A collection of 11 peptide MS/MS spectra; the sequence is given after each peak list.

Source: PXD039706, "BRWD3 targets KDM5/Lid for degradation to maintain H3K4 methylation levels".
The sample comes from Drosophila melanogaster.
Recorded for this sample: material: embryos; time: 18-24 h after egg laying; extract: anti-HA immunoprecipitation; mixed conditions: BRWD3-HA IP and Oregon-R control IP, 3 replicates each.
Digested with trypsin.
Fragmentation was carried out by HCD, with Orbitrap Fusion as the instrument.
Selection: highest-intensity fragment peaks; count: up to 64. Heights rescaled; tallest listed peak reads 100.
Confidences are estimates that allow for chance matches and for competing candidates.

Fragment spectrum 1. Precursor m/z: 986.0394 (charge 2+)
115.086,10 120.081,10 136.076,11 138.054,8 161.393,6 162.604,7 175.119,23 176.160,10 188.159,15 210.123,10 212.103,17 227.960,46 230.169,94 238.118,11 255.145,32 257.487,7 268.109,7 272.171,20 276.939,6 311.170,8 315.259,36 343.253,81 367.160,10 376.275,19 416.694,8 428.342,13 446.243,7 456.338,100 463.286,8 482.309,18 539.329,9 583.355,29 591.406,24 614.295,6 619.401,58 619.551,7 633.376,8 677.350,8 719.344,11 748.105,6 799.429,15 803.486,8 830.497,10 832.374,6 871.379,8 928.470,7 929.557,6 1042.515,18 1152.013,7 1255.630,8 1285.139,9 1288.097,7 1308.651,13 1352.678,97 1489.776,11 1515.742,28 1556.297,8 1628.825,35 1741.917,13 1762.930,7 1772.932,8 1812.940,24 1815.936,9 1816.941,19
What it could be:
#1 (+229.16)-LLYPNVNESETPLPR: secure, 99%
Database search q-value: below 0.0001
Neutral mass: 1970.064 Da
Assigned peaks: 136.076 imm Y | 175.119 y1 | 212.103 internal-PN | 230.169 whole tag | 255.145 y2-NH3 | 272.171 y2 | 311.170 internal-PNV | 315.259 a1 | 343.253 b1 | 428.342 a2 | 456.338 b2 | 482.309 y4 | 583.355 y5 | 591.406 a3 | 619.401 b3 | 799.429 y7 | 830.497 b5 | 928.470 y8 | 929.557 b6 | 1042.515 y9 | 1255.630 y11 | 1352.678 y12 | 1489.776 b11 | 1515.742 y13 | 1628.825 y14

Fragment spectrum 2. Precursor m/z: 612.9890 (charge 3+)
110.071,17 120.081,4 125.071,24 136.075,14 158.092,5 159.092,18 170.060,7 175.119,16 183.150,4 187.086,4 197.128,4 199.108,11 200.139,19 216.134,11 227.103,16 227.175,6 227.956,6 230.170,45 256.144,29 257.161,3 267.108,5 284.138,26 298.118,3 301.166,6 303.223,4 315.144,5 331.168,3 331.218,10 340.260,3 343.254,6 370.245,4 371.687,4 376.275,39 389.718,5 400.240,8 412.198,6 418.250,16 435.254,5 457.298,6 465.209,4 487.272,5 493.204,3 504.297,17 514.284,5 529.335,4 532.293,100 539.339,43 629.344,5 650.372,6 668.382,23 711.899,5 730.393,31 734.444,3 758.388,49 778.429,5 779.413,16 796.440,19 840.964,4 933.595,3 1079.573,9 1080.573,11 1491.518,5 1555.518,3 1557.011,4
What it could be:
#1 (+229.16)-TSNPEPWQEYK(+229.16): secure, 99%
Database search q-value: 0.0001
Neutral mass: 1835.945 Da
Assigned peaks: 136.075 imm Y | 159.092 imm W | 199.108 internal-PE-CO | 227.103 internal-PE | 230.170 whole tag | 256.144 internal-PW-CO | 284.138 internal-PW | 303.223 a1 | 315.144 internal-WQ | 331.218 b1 | 376.275 y1 | 389.718 y4-H2O++ | 400.240 b2-H2O | 412.198 internal-PWQ | 418.250 b2 | 504.297 a3 | 514.284 b3-H2O | 532.293 b3 | 539.339 y2 | 629.344 b4 | 650.372 y3-H2O | 668.382 y3 | 730.393 a5 | 758.388 b5 | 778.429 y4-H2O | 779.413 y4-NH3 | 796.440 y4 | 1079.573 y6 | 1080.573 y6 isotope

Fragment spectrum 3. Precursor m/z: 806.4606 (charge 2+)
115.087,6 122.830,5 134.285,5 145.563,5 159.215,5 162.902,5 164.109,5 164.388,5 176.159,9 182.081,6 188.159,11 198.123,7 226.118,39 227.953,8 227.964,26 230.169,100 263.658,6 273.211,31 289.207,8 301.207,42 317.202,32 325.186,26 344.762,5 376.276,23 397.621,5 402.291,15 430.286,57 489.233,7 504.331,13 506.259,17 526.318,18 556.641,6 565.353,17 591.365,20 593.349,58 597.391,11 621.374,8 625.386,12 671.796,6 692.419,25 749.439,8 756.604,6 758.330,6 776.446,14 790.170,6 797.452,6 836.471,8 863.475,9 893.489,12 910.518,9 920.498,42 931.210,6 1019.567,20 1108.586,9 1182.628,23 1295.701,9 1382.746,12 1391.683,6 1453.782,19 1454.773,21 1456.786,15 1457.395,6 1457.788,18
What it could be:
#1 (+229.16)-SLYVGSGQSQK(+229.16): secure, 99%
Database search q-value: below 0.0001
Neutral mass: 1610.907 Da
Assigned peaks: 230.169 whole tag | 289.207 a1 | 317.202 b1 | 376.276 y1 | 402.291 a2 | 430.286 b2 | 504.331 y2 | 565.353 a3 | 591.365 y3 | 593.349 b3 | 692.419 b4 | 749.439 b5 | 776.446 y5 | 797.452 precursor-H2O++ | 836.471 b6 | 863.475 y6 | 893.489 b7 | 920.498 y7 | 1019.567 y8 | 1108.586 b9 | 1182.628 y9

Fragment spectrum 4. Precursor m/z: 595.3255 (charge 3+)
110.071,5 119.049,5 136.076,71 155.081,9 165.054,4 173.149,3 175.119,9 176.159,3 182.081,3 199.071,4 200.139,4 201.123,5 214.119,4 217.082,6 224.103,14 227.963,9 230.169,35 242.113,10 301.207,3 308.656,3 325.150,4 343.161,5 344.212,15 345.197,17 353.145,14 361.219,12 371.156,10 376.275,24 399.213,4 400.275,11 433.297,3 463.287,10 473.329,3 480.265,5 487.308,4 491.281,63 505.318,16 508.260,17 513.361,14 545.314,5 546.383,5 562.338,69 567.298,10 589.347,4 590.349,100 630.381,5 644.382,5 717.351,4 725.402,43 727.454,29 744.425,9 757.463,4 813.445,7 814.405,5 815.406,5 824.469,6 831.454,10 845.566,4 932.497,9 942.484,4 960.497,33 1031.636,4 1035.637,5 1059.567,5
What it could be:
#1 (+229.16)-NFVPGSEVYGEK(+229.16): secure, 99%
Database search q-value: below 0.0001
Neutral mass: 1782.955 Da
Assigned peaks: 136.076 imm Y | 155.081 internal-PG | 199.071 internal-SE-H2O | 217.082 internal-SE | 224.103 internal-PGS-H2O | 230.169 whole tag | 242.113 internal-PGS | 344.212 b1 | 371.156 internal-PGSE | 376.275 y1 | 463.287 a2 | 487.308 y2-H2O | 491.281 b2 | 505.318 y2 | 545.314 y3-NH3 | 562.338 y3 | 590.349 b3 | 725.402 y4 | 744.425 b5 | 813.445 b6-H2O | 824.469 y5 | 831.454 b6 | 932.497 a7 | 942.484 b7-H2O | 960.497 b7 | 1059.567 b8

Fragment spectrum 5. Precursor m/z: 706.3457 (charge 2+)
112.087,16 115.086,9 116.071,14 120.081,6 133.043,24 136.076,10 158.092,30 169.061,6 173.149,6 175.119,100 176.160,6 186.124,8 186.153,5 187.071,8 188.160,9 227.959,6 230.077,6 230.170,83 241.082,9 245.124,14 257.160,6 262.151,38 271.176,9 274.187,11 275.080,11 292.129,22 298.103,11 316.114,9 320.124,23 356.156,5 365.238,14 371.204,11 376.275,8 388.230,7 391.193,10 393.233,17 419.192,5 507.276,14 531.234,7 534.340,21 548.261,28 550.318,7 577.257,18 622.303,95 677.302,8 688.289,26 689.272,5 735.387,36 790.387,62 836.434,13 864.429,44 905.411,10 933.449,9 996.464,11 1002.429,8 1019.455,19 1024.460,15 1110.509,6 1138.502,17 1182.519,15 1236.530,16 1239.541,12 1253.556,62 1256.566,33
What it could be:
#1 (+229.16)-YNDLEC(+57.02)NVR: secure, 99%
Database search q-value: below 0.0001
Neutral mass: 1410.677 Da
Assigned peaks: 112.087 imm R-NH3 | 133.043 imm C(cam) | 136.076 imm Y | 158.092 y1-NH3 | 175.119 y1 | 230.077 internal-ND | 230.170 whole tag | 257.160 y2-NH3 | 274.187 y2 | 275.080 internal-C(+57.02)N | 365.238 a1 | 371.204 y3-NH3 | 388.230 y3 | 393.233 b1 | 507.276 b2 | 531.234 y4-NH3 | 548.261 y4 | 622.303 b3 | 677.302 y5 | 735.387 b4 | 790.387 y6 | 836.434 a5 | 864.429 b5 | 905.411 y7 | 996.464 a6 | 1002.429 y8-NH3 | 1019.455 y8 | 1024.460 b6 | 1110.509 a7 | 1138.502 b7

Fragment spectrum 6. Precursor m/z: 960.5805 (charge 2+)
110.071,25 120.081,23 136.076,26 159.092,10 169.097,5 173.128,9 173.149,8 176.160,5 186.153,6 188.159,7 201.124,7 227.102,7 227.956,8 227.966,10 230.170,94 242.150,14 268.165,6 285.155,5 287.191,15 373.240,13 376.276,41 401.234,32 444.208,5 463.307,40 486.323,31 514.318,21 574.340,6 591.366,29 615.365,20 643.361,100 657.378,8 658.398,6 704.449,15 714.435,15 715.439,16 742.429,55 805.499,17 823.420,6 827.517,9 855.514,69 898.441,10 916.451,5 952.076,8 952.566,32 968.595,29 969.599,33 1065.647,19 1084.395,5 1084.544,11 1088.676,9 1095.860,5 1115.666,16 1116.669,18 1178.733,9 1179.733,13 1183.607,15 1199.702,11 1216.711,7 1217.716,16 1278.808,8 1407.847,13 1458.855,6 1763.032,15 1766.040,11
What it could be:
#1 (+229.16)-GNLEVLLFTLQSK(+229.16): secure, 99%
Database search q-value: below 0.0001
Neutral mass: 1919.146 Da
Assigned peaks: 120.081 imm F | 230.170 whole tag | 242.150 internal-LQ | 287.191 b1 | 373.240 a2 | 376.276 y1 | 401.234 b2 | 463.307 y2 | 486.323 a3 | 514.318 b3 | 574.340 y3-NH3 | 591.366 y3 | 615.365 a4 | 643.361 b4 | 704.449 y4 | 714.435 a5 | 742.429 b5 | 805.499 y5 | 827.517 a6 | 855.514 b6 | 952.076 precursor-NH3++ | 952.566 y6 | 968.595 b7 | 969.599 b7 isotope | 1065.647 y7 | 1115.666 b8 | 1116.669 b8 isotope | 1178.733 y8 | 1179.733 y8 isotope | 1216.711 b9

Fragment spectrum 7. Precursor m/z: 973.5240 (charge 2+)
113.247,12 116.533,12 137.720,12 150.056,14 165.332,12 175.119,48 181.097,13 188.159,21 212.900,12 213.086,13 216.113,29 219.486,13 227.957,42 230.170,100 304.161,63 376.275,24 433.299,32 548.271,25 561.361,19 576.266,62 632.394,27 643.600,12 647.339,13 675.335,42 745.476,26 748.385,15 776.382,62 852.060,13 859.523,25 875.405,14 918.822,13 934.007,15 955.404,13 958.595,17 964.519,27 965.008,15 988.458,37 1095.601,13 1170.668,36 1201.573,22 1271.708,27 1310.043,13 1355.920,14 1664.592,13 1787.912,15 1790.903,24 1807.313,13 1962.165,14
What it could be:
#1 (+229.16)-GC(+57.02)EVTPDVNLAQGK(+229.16): secure, 99%
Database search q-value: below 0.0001
Neutral mass: 1945.033 Da
Assigned peaks: 213.086 internal-PD | 230.170 whole tag | 376.275 y1 | 433.299 y2 | 548.271 a3 | 561.361 y3 | 576.266 b3 | 632.394 y4 | 647.339 a4 | 675.335 b4 | 745.476 y5 | 748.385 a5 | 776.382 b5 | 859.523 y6 | 958.595 y7 | 964.519 precursor-H2O++ | 965.008 precursor-NH3++ | 988.458 b7 | 1170.668 y9 | 1201.573 b9 | 1271.708 y10

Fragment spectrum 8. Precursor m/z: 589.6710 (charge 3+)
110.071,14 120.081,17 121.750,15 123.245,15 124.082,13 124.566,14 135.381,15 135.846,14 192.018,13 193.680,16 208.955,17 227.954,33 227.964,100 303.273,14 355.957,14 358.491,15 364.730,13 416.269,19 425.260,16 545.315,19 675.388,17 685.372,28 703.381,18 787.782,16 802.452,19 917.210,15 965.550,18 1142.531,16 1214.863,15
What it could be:
#1 (+229.16)-SVEGTVEALLNHLR: probable, 90%
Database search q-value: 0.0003
Neutral mass: 1765.991 Da
Assigned peaks: 110.071 imm H | 416.269 b2 | 425.260 y3 | 545.315 b3 | 675.388 a5 | 685.372 b5-H2O | 703.381 b5 | 802.452 b6 | 965.550 y8

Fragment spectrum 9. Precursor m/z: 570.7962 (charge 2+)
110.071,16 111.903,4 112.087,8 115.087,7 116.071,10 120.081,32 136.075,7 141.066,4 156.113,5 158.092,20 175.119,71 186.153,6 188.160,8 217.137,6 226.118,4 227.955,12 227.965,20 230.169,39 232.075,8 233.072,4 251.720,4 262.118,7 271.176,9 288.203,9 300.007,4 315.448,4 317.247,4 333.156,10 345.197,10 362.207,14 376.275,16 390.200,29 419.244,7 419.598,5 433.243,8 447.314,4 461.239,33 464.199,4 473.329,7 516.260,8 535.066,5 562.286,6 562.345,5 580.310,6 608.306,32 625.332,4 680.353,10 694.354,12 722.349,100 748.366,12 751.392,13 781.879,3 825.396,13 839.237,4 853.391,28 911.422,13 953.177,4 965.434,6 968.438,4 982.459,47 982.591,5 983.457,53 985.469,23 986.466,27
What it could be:
#1 (+229.16)-C(+57.02)AFNMLR: secure, 99%
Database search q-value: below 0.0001
Neutral mass: 1139.578 Da
Assigned peaks: 112.087 imm R-NH3 | 120.081 imm F | 158.092 y1-NH3 | 175.119 y1 | 230.169 whole tag | 262.118 internal-FN | 271.176 y2-NH3 | 288.203 y2 | 333.156 internal-AFN | 362.207 a1 | 390.200 b1 | 419.244 y3 | 433.243 a2 | 461.239 b2 | 464.199 internal-AFNM | 516.260 y4-NH3 | 562.286 precursor-NH3++ | 580.310 a3 | 608.306 b3 | 680.353 y5 | 694.354 a4 | 722.349 b4 | 751.392 y6 | 825.396 a5 | 853.391 b5

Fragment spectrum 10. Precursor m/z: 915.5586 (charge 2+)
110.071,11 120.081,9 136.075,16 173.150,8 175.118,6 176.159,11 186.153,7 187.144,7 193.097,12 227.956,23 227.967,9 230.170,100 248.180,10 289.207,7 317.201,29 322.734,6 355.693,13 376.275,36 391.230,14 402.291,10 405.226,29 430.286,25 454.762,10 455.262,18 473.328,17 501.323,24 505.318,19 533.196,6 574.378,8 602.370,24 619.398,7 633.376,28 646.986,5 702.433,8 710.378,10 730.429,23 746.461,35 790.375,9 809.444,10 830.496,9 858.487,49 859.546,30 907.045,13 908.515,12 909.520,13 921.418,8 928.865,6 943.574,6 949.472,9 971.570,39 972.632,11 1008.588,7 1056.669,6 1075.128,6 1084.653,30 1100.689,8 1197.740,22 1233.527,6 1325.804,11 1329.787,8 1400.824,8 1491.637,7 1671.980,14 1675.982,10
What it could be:
#1 (+229.16)-SLATQQLLLQEK(+229.16): secure, 99%
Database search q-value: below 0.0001
Neutral mass: 1829.103 Da
Assigned peaks: 230.170 whole tag | 289.207 a1 | 317.201 b1 | 376.275 y1 | 402.291 a2 | 430.286 b2 | 473.328 a3 | 501.323 b3 | 505.318 y2 | 574.378 a4 | 602.370 b4 | 633.376 y3 | 702.433 a5 | 730.429 b5 | 746.461 y4 | 830.496 a6 | 858.487 b6 | 859.546 y5 | 907.045 precursor-NH3++ | 943.574 a7 | 971.570 b7 | 972.632 y6 | 1084.653 b8 | 1100.689 y7 | 1197.740 b9 | 1325.804 b10 | 1329.787 y9 | 1400.824 y10

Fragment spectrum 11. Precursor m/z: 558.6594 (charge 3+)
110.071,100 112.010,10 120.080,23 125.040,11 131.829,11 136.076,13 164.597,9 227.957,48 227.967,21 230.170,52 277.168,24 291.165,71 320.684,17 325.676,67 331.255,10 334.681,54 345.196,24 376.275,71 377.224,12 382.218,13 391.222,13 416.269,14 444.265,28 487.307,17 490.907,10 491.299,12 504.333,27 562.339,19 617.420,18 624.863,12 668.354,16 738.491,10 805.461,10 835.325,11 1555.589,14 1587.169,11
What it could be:
#1 (+229.16)-DVHSLFELQK(+229.16): secure, 99%
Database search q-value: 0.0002
Neutral mass: 1672.956 Da
Assigned peaks: 110.071 imm H | 120.080 imm F | 230.170 whole tag | 291.165 b3++ | 325.676 b4-H2O++ | 334.681 b4++ | 345.196 b1 | 376.275 y1 | 382.218 b5-H2O++ | 391.222 b5++ | 416.269 a2 | 444.265 b2 | 487.307 y2-NH3 | 504.333 y2 | 617.420 y3 | 668.354 b4